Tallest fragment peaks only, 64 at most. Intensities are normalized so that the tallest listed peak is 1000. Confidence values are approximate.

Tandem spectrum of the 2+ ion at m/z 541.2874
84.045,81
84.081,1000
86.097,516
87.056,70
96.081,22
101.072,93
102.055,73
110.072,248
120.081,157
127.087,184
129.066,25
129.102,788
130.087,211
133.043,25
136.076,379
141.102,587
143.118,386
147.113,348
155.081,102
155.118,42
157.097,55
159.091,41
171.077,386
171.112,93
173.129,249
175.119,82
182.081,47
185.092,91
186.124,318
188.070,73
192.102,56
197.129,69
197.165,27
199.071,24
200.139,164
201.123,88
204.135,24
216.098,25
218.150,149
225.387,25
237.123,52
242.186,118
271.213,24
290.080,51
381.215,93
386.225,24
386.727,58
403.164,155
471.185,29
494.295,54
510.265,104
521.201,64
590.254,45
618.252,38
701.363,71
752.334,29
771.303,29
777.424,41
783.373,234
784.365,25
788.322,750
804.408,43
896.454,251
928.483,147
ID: unassigned

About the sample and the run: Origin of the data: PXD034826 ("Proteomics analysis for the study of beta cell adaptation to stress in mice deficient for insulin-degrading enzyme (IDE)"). This sample is of Mus musculus origin. Sample details: strain: NOD; material: pancreatic islets. The enzyme used for digestion was trypsin. The mass spectrometer was timsTOF. Note that fragments of known charge are reported as if singly charged.